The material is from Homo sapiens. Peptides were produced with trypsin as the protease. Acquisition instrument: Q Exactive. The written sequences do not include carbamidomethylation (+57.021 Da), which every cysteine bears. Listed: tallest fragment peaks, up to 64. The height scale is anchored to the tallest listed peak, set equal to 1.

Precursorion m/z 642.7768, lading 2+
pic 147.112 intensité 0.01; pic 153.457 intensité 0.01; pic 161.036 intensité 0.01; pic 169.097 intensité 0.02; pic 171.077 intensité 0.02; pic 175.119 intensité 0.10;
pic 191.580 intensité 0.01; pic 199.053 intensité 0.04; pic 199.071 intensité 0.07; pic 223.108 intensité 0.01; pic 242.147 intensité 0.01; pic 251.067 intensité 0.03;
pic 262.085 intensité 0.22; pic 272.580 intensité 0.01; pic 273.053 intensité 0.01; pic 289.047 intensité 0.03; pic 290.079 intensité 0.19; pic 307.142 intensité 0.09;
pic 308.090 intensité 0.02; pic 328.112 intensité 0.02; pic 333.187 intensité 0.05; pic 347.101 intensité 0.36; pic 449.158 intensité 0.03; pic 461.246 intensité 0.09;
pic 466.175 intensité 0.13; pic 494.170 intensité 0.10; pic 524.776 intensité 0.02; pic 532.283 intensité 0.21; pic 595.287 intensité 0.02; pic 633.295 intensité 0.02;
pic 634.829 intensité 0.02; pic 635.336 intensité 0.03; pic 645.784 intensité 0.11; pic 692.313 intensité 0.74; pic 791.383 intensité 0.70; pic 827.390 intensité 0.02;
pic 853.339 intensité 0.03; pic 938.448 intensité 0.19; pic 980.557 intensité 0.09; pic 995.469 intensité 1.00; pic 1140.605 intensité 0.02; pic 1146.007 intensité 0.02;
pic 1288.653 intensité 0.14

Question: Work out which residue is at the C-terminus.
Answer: R, that is, arginine.

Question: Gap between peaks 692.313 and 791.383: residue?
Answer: A gap of 99.070 fits valine (V), residue mass 99.068.

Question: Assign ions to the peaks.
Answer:
mz,ion
175.12,y1 +R
333.19,y3 +TG
461.25,y4 +Q
532.28,y5 +A
692.31,y6 +C
791.38,y7 +V
938.45,y8 +F
995.47,y9 +G
290.08,b2 +CE
347.10,b3 +G
494.17,b4 +F
262.09,a2
466.18,a4

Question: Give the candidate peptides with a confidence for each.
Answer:
1) CEGFVCAQTGR, 0.99

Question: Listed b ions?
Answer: b2, b3 and b4.